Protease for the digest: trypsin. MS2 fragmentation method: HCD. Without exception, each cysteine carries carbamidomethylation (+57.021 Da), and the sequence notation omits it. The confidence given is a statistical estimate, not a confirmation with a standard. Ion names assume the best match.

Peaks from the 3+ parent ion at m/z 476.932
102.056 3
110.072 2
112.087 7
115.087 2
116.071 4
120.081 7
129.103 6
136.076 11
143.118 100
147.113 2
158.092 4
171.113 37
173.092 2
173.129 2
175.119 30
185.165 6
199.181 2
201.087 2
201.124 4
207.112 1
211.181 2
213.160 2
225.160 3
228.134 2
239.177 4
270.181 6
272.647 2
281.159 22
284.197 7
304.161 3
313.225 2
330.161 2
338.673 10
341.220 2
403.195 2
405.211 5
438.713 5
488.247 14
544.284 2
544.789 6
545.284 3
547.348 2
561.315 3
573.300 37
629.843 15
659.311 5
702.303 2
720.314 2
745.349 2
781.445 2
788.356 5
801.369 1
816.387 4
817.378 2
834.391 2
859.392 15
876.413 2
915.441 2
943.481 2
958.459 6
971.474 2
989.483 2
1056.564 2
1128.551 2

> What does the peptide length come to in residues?
Residues: 13.

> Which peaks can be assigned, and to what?
175.119 → y1
304.161 → y2
405.211 → y3
561.315 → y4
281.159 → y4++
338.673 → y5++
403.195 → y6++
876.413 → y7
438.713 → y7++
488.247 → y8++
544.789 → y9++
573.300 → y10++
629.843 → y11++
171.113 → b2
284.197 → b3
341.220 → b4
158.092 → y1-NH3
544.284 → y4-NH3
272.647 → y4-NH3++
659.311 → y5-NH3
330.161 → y5-NH3++
788.356 → y6-NH3
859.392 → y7-NH3
958.459 → y8-NH3
143.118 → a2
313.225 → a4
173.092 → internal AE-CO
185.165 → internal LV-CO
201.087 → internal AE
213.160 → internal LV
270.181 → internal GLV
102.056 → imm E
112.087 → imm R-NH3

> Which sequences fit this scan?
GIIGLVAEDRTER [0.99]

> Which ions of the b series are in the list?
b2, b3 and b4.

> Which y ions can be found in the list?
y1, y2, y3, y4, y5, y6, y7, y8, y9, y10 and y11.

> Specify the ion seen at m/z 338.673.
m/z 338.673 represents y5++, namely the last 5 residues (DRTER), charge 2+.

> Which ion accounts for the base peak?
You are looking at a2 at m/z 143.118, which corresponds to the first 2 residues (GI), charge 1+, minus CO.